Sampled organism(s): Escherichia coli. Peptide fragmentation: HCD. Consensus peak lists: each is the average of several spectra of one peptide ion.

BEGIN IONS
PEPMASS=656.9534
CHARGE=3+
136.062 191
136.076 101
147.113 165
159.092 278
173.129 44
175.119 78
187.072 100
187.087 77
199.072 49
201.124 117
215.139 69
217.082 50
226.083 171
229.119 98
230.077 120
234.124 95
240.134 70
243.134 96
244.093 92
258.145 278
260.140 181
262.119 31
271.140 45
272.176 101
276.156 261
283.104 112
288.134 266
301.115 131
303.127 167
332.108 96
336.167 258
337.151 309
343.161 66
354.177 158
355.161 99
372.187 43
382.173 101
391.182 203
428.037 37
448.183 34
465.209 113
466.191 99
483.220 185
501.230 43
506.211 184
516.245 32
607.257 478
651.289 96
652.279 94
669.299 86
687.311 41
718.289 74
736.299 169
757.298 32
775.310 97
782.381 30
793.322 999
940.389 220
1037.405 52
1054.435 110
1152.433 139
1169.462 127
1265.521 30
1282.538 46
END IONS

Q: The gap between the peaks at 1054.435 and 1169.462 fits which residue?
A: A gap of 115.027 fits aspartate (D), residue mass 115.027.

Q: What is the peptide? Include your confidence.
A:
- ENGVTWLDNFGETDDEK (confident)

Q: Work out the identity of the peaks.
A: 147.11 -> y1 | 159.09 -> imm W | 173.13 -> VT-CO internal | 187.07 -> GE internal | 187.09 -> y3-H2O^2 | 199.07 -> TD-H2O internal | 201.12 -> VT internal | 217.08 -> TD internal | 226.08 -> b2-H2O | 229.12 -> LD internal | 230.08 -> DN internal | 234.12 -> NF-CO internal | 244.09 -> b2 | 258.15 -> y2-H2O | 260.14 -> TW-CO internal | 262.12 -> NF internal | 271.14 -> NGV internal | 276.16 -> y2 | 283.10 -> b3-H2O | 288.13 -> TW internal | 301.12 -> b3 | 332.11 -> TDD internal | 343.16 -> LDN internal | 372.19 -> NGVT internal | 382.17 -> b4-H2O | 391.18 -> y3 | 448.18 -> NFGE internal | 483.22 -> b5-H2O | 501.23 -> b5 | 506.21 -> y4 | 516.25 -> TWLD internal | 607.26 -> y5 | 669.30 -> b6-H2O | 687.31 -> b6 | 718.29 -> y6-H2O | 736.30 -> y6 | 775.31 -> y7-H2O | 782.38 -> b7-H2O | 793.32 -> y7 | 940.39 -> y8 | 1037.41 -> y9-NH3 | 1054.44 -> y9 | 1152.43 -> y10-NH3 | 1169.46 -> y10 | 1265.52 -> y11-NH3 | 1282.54 -> y11

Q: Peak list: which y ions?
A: y1, y2, y3, y4, y5, y6, y7, y8, y9, y10 and y11.